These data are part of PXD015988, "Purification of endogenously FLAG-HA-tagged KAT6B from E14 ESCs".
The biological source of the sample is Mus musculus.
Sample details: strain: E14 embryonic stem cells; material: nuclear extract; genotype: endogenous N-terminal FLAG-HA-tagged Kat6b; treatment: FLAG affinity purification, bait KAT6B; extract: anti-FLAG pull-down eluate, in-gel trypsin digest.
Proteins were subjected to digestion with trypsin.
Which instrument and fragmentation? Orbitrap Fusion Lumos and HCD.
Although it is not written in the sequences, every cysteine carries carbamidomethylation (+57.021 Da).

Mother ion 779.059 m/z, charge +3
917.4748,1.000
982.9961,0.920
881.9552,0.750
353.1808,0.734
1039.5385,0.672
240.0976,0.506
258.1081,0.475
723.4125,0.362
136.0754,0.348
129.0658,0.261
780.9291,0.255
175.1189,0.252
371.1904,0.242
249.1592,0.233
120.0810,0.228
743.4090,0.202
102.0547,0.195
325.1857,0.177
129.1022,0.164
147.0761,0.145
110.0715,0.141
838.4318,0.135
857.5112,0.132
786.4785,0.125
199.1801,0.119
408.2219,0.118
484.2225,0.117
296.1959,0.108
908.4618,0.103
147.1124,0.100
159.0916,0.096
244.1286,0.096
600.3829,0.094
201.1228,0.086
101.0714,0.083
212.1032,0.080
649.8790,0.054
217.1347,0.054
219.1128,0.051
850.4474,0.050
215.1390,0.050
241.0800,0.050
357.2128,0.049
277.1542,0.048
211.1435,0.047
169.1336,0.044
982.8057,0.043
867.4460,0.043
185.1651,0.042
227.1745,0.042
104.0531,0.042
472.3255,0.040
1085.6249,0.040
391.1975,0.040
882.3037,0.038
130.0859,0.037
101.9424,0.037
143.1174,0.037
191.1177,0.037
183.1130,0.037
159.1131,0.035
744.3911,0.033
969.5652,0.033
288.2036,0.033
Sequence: EQLMASDDFGRDLASVQALLR (high)
Modified residues: none | Cleavages seen: 15 of 20 | From protein: Spectrin alpha chain, non-erythrocytic 1 (Sptan1, P16546) | Position in protein: 275-295 | Precursor neutral mass: 2334.155 Da
Peak assignments:
y17^2	917.4748
y18^2	982.9961
y16^2	881.9552
b3-18	353.1808
y19^2	1039.5385
b2-18	240.0976
b2	258.1081
y13^2	723.4125
y14^2	780.9291
y1	175.1189
b3	371.1904
imm(F)	120.0810
a1	102.0547
y15^2	838.4318
y8	857.5112
y7	786.4785
internal-LL-28	199.1801
b4-18	484.2225
y17-18^2	908.4618
y5	600.3829
imm(Q)	101.0714
y12^2	649.8790
b2-17	241.0800
internal-LL	227.1745
imm(M)	104.0531
y4	472.3255
y10	1085.6249
y2	288.2036